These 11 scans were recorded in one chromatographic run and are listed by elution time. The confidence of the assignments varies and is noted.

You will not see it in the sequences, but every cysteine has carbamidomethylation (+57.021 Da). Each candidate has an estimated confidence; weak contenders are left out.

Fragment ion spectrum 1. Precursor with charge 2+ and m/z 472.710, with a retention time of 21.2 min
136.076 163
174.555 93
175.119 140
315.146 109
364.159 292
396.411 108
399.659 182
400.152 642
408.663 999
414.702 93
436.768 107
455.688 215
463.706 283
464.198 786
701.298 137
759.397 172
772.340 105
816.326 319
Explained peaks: -
Sequence: no confident match
Precursor neutral mass: 943.405 Da

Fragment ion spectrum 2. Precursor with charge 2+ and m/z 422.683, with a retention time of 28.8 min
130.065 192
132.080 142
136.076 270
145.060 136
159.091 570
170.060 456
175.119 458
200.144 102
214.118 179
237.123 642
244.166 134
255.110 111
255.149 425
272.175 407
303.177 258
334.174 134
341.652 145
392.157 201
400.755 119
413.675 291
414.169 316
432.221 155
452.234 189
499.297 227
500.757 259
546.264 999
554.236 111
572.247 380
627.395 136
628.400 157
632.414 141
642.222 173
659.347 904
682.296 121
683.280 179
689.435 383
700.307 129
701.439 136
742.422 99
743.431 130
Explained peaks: -
Sequence: none found
Precursor neutral mass: 843.351 Da

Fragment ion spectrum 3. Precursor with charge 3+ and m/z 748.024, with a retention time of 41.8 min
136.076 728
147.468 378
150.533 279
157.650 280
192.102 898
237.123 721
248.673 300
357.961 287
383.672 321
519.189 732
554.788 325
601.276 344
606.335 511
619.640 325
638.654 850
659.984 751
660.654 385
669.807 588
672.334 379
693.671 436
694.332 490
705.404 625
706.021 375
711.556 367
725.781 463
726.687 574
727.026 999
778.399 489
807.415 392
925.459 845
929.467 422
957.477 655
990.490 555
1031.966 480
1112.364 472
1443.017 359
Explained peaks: -
Sequence: none found
Precursor neutral mass: 2241.050 Da

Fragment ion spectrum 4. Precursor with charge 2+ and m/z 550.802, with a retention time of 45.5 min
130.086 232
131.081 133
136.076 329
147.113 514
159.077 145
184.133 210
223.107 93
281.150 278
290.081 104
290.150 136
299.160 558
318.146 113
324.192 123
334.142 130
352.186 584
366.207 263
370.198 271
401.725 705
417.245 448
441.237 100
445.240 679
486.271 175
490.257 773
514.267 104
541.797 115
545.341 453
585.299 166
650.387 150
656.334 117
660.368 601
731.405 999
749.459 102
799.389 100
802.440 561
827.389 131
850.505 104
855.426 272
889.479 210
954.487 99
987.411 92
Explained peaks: -
Sequence: no confident match
Precursor neutral mass: 1099.589 Da

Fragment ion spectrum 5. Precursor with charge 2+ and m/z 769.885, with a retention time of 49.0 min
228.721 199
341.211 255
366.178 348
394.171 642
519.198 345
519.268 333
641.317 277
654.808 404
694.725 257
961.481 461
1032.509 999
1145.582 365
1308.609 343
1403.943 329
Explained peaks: y8 961.48; y9 1032.51; y10 1145.58; b3 394.17; a3 366.18
Sequence: (ac)-VDHLANTEINSQR
Certainty: 85%
Mods: acetylation on the N-terminus
Formula: C63H103N21O24
Backbone bonds with an ion: 3 of 12
From protein: Pleckstrin homology domain-containing family F member 1 (Plekhf1, Q3TB82)
Position in protein: 2-14
Precursor neutral mass: 1537.755 Da

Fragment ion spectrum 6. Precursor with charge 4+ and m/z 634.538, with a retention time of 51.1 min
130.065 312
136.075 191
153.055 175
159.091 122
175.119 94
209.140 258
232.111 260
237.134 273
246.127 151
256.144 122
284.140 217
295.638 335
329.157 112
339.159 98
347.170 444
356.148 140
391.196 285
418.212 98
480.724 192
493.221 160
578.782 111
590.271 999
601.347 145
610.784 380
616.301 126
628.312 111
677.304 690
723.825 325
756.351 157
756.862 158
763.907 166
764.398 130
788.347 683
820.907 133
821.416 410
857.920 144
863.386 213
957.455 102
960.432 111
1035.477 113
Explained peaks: y1 175.12; y4 493.22; y5 590.27; y5(2+) 295.64; y6 677.30; y6(2+) 339.16; y7 863.39; y8 960.43; y8(2+) 480.72; b2 237.13; b11(2+) 610.78; b13(2+) 723.83; b14(2+) 788.35; a2 209.14; int(PW-CO) 256.14; int(PW) 284.14; imm W 159.09
Sequence: HVM(ox)APVM(ox)AHVDPEEPWSPCSAR
Certainty: 90%
Mods: oxidation on M3 and oxidation on M7
Formula: C108H163N31O34S3
Backbone bonds with an ion: 9 of 21
Precursor neutral mass: 2534.123 Da

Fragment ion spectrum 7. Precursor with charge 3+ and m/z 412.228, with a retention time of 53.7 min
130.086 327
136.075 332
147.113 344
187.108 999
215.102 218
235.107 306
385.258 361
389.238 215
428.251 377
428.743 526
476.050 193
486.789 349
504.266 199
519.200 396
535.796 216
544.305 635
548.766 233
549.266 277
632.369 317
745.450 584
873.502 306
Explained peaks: y1 147.11; y3 389.24; y4 504.27; y6 745.45; y7 873.50; y8(2+) 486.79; y9(2+) 544.31; y1-NH3 130.09; y7-H2O(2+) 428.25; y7-NH3(2+) 428.74; y9-NH3(2+) 535.80; a2 235.11; int(DV-CO) 187.11; int(DV) 215.10
Sequence: FDVQLKDLEK
Certainty: 99%
Mods: none
Formula: C56H91N13O18
Backbone bonds with an ion: 7 of 9
From protein: Small ribosomal subunit protein uS8 (Rps15a, P62245)
Position in protein: 79-88
Precursor neutral mass: 1233.662 Da

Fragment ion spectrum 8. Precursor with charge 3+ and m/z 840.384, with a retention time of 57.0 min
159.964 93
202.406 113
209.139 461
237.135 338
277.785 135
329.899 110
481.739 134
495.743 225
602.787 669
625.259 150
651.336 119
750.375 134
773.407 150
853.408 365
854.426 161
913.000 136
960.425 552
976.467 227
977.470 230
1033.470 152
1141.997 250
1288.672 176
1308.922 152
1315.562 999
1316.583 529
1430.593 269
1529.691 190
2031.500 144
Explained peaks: y8 960.43; y11 1315.56; y12 1430.59; y13 1529.69; y20(2+) 1142.00; b2 237.14; b6 651.34; b8 853.41; b9(2+) 495.74; b11(2+) 602.79; a2 209.14
Sequence: HVM(ox)APVMAHVDPEEPWSPCSAR
Certainty: 80%
Also possible: HVMAPVM(ox)AHVDPEEPWSPCSAR (prob. 5%)
These differ only in where the modification sits.
Precursor neutral mass: 2518.130 Da

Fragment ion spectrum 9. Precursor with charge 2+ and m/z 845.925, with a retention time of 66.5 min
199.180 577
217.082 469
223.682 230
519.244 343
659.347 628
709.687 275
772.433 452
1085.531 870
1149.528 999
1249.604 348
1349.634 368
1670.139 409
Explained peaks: y6 659.35; y7 772.43; y10 1149.53; y12 1349.63; b10-H2O 1085.53; a2 199.18; int(DT) 217.08
Sequence: LLDTVDDM(ox)LANDIAR
Certainty: 80%
Precursor neutral mass: 1689.835 Da

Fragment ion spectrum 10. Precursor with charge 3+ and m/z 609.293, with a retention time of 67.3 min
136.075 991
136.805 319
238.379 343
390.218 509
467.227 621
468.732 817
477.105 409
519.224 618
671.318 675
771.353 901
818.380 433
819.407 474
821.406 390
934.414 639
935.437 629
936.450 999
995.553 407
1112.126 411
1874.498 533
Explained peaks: -
Sequence: no peptide assigned
Precursor neutral mass: 1824.857 Da

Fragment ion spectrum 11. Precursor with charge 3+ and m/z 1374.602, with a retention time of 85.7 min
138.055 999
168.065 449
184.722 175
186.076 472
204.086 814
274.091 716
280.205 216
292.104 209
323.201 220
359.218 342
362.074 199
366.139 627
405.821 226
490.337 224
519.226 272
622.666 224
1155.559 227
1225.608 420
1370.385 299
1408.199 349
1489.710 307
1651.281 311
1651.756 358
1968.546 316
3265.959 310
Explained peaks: -
Sequence: none found
Precursor neutral mass: 4120.784 Da

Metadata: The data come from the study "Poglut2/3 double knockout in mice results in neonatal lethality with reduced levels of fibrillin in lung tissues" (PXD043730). This sample is of Mus musculus origin. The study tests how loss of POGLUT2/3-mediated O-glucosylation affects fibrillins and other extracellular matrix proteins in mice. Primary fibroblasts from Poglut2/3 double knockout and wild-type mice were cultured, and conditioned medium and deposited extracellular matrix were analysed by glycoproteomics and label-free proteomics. The digest was prepared with trypsin. Acquisition: HCD on Q Exactive.